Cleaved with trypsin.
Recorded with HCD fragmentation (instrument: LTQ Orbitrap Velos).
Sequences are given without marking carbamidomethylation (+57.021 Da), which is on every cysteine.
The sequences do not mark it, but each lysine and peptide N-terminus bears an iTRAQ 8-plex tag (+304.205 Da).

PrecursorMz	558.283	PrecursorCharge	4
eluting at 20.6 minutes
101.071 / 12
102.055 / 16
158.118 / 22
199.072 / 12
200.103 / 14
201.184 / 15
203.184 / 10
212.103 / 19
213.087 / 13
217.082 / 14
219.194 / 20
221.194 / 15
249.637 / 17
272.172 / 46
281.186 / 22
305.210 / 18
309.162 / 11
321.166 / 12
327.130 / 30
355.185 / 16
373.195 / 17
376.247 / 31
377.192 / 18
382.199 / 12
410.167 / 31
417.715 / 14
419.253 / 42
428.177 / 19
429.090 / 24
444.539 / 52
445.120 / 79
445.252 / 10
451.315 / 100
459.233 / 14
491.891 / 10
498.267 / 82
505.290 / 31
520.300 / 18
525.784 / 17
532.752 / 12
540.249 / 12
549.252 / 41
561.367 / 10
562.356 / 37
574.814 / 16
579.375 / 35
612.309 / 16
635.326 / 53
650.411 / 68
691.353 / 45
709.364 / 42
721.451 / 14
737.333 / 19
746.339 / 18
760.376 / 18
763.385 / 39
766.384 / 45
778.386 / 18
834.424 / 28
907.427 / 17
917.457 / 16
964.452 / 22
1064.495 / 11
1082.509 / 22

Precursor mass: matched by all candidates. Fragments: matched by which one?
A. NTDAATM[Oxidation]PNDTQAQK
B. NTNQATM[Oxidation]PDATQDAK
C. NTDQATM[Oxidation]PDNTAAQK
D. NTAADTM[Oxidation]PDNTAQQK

Option C.

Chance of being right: 99%
Explained peaks:
m/z 451.315: y1+
m/z 650.411: y3+
m/z 635.326: b3+
m/z 419.253: b1+
m/z 763.385: b4+
m/z 562.356: y2-NH3+
m/z 579.375: y2+
m/z 327.130: int. PDN
m/z 834.424: b5+
m/z 1082.509: b7+
m/z 428.177: int. PDNT
m/z 305.210: tag ion
m/z 520.300: b2+
m/z 574.814: y8++
m/z 917.457: b6-H2O+
m/z 721.451: y4+
m/z 101.071: imm(Q)
m/z 1064.495: b7-H2O+
m/z 561.367: y2-H2O+